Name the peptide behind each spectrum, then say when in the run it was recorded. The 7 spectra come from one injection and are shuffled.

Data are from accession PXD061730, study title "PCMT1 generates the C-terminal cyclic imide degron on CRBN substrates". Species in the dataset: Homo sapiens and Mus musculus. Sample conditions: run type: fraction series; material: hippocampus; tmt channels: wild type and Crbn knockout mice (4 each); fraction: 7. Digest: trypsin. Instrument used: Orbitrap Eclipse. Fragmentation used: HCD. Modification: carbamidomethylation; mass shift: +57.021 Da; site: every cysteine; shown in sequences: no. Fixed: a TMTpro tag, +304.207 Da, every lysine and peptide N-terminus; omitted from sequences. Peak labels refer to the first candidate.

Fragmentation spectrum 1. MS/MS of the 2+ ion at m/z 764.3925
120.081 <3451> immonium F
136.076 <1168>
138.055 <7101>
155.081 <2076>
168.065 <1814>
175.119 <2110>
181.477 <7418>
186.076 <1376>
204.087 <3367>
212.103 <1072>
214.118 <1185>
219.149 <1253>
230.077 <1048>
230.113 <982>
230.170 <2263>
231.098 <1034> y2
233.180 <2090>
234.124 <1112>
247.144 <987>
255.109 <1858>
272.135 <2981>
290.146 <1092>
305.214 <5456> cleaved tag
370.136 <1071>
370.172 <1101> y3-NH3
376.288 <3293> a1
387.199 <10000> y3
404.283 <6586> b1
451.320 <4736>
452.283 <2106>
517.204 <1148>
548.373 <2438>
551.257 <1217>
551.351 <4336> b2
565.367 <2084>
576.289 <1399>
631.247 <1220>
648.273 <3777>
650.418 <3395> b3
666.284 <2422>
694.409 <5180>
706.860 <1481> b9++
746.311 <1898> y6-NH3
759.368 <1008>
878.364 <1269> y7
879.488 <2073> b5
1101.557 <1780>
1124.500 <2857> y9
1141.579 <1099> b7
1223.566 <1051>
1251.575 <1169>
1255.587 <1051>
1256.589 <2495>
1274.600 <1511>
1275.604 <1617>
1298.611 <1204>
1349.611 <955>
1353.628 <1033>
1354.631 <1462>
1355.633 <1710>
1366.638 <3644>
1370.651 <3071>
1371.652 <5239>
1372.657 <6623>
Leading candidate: VFVDNFDRDP
Probability correct: 0.99
Lower-ranked matches: n/a
RT: 107.3 min

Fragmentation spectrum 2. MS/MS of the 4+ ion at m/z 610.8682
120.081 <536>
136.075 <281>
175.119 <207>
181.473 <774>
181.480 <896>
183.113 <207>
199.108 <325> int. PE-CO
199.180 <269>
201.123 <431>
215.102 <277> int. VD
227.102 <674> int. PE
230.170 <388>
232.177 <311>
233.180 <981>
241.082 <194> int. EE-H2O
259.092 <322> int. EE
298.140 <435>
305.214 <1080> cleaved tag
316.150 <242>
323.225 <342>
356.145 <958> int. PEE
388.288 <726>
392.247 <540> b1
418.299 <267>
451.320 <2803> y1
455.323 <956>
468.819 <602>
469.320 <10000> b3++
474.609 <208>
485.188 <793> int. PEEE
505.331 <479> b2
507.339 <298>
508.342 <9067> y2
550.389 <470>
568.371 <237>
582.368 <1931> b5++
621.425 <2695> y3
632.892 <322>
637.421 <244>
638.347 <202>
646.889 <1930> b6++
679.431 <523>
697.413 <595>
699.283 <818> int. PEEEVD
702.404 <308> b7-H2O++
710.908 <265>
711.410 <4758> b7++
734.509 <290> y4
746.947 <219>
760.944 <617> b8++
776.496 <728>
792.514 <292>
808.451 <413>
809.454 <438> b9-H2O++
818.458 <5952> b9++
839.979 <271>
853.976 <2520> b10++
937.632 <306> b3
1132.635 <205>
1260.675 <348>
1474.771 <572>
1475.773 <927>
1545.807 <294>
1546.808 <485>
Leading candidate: SLKPEEEVDALLGK
Probability correct: 0.99
Lower-ranked matches: n/a
RT: 146.9 min

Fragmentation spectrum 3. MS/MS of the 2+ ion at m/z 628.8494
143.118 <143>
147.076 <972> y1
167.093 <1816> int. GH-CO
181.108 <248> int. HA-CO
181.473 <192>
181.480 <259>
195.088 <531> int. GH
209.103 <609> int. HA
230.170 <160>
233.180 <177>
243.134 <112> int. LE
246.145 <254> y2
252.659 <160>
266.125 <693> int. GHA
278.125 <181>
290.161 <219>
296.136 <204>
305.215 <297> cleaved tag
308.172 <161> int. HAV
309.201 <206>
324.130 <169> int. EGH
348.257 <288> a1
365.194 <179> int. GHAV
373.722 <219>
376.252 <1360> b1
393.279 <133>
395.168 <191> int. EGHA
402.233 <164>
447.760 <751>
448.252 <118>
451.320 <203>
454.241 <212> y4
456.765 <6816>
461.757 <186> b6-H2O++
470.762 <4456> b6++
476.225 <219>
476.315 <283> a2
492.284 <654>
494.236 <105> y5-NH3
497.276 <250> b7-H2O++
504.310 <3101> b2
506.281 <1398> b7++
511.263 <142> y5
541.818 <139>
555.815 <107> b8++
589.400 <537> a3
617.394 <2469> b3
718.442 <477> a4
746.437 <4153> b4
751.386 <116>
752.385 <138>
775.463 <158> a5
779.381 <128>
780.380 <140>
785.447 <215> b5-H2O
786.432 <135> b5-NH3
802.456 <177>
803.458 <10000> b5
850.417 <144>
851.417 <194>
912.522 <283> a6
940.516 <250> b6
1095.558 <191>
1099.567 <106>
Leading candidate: AQLEGHAVQ
Probability correct: 0.99
Lower-ranked matches: n/a
RT: 60.2 min

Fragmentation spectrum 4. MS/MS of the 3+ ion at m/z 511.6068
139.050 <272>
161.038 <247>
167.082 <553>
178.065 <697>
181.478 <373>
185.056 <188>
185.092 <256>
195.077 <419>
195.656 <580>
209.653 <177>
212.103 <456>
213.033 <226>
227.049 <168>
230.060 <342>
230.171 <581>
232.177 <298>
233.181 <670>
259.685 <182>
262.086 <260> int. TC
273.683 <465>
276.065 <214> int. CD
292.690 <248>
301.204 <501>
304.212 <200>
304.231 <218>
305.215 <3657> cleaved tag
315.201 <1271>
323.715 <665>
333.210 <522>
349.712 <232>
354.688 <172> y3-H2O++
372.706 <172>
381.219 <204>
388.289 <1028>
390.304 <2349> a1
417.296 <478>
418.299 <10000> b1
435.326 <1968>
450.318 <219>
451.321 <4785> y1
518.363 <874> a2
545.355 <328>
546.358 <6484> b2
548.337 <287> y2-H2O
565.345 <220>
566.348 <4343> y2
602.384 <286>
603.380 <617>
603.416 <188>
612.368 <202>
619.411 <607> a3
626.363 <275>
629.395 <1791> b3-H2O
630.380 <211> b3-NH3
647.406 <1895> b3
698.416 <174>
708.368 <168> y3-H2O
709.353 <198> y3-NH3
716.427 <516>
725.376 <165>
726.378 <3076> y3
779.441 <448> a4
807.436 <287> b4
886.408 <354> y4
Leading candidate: LQTCCDK
Probability correct: 0.99
Lower-ranked matches: n/a
RT: 69.2 min

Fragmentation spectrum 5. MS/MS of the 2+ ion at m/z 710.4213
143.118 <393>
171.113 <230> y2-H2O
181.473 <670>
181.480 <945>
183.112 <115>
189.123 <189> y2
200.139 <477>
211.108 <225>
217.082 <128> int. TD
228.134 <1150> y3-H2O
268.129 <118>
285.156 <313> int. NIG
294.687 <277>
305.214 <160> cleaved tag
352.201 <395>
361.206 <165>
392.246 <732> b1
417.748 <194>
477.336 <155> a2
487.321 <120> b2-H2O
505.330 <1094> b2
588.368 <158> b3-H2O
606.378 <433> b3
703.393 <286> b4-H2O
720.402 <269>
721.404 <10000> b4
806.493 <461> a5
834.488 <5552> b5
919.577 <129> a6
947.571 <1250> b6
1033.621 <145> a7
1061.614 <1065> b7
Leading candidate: SITDIINIGIG
Probability correct: 0.99
Lower-ranked matches: n/a
RT: 146.5 min

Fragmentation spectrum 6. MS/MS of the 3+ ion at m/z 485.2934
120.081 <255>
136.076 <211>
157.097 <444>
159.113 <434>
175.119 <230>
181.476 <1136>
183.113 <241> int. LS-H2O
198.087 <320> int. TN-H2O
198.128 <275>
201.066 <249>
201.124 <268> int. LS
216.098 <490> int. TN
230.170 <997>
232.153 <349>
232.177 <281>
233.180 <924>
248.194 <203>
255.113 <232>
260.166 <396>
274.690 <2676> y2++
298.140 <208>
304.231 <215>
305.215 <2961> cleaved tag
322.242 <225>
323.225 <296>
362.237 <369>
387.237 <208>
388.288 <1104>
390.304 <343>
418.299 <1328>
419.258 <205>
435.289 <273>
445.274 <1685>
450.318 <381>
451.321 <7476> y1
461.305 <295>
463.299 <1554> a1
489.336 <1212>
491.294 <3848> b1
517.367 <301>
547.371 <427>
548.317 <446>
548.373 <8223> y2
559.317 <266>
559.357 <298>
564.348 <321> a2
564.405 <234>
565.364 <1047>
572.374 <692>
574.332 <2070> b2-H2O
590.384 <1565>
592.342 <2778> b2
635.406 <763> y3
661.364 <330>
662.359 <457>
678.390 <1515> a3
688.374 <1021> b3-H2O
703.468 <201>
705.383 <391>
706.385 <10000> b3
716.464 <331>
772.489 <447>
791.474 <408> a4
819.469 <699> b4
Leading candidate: WTNLSPK
Probability correct: 0.99
Lower-ranked matches: n/a
RT: 102.1 min

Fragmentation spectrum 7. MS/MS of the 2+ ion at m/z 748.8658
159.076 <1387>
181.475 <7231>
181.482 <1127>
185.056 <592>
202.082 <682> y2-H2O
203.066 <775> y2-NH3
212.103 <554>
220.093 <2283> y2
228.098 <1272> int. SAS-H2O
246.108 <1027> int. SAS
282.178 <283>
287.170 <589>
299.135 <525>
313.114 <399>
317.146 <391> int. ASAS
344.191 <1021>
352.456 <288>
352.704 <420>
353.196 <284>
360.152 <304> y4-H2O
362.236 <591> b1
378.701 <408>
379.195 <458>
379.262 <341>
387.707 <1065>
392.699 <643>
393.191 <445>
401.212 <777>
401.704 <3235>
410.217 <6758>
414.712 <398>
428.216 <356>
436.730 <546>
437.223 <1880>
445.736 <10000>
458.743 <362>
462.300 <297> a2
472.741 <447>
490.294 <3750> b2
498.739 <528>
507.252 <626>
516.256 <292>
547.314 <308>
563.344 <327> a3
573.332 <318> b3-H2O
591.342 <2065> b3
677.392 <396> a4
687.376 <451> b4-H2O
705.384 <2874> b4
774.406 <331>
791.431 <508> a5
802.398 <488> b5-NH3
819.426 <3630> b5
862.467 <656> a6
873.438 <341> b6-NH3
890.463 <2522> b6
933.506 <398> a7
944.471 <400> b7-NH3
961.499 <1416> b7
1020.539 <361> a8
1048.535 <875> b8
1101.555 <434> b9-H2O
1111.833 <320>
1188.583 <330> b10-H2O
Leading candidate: GQTNNAASASASN
Probability correct: 0.99
Lower-ranked matches: n/a
RT: 33.1 min